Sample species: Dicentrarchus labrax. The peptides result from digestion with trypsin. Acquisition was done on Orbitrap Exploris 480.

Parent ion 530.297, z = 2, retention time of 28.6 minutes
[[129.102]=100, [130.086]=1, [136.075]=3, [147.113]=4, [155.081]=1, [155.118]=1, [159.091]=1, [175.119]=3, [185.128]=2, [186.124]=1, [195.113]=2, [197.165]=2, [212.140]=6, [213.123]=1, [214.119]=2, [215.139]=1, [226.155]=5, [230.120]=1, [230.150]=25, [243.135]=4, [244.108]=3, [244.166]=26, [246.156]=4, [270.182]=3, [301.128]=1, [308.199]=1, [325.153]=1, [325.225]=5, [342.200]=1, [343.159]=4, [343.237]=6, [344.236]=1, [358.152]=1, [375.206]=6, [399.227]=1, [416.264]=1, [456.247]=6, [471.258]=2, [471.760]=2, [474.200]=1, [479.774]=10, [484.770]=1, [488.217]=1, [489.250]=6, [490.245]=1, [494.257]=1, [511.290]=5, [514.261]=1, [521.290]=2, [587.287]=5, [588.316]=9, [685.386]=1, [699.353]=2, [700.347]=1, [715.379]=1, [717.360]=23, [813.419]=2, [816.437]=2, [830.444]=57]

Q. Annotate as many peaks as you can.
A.
ion	m/z
y1-H2O	129.102
y1-NH3	130.086
y1	147.113
internal VN-CO	186.124
b2-H2O	212.140
b2-NH3	213.123
internal VN	214.119
internal LE-CO	215.139
y2-H2O	226.155
b2	230.150
internal LE	243.135
y2	244.166
internal EVN-H2O	325.153
b3-H2O	325.225
internal LEV	342.200
internal EVN	343.159
b3	343.237
y3	375.206
internal LEVN	456.247
y8-NH3²⁺	471.258
y8-NH3²⁺ isotope	471.760
internal EVNM	474.200
y8²⁺	479.774
y4	489.250
prec-H2O²⁺	521.290
y5	588.316
b6	685.386
y6-H2O	699.353
y6	717.360
y7-NH3	813.419
y7	830.444

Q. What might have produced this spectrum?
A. TKLEVNMPK (0.99)

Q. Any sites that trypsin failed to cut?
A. Yes, 1; the enzyme did not cut after K2.

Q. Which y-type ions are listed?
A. y1, y2, y3, y4, y5, y6, y7 and y8.

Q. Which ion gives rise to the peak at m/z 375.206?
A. Ion: y3. m/z: 375.206. Corresponds to the last 3 residues (MPK), charge 1+.

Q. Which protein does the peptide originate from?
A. Serpin peptidase inhibitor, clade A (alpha-1 antiproteinase, antitrypsin), member 10b (serpina10b, A0A8C4EM21), residues 316 to 324.